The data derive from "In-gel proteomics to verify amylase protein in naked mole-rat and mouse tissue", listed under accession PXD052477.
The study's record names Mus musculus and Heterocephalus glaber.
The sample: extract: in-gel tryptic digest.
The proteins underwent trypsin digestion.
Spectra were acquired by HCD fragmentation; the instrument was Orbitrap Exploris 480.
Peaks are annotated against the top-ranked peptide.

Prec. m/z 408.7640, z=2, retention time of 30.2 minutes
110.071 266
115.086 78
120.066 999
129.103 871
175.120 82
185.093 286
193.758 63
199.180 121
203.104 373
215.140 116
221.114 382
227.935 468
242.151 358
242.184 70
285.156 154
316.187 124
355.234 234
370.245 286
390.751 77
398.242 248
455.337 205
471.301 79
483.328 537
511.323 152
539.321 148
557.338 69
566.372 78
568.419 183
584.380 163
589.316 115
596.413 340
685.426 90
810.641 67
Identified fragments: 120.066 = y1 | 221.114 = y2 | 242.184 = b2 | 596.413 = b5 | 203.104 = y2-H2O | 557.338 = y5-H2O | 568.419 = a5 | 355.234 = int(ILQ)
Top candidate: KIILQTT
Posterior probability: 75%
Lower-ranked matches: KIIQLTT [10%]; anything else [15%]
The order of two neighbouring residues is in doubt.
Measured neutral mass: 815.513 Da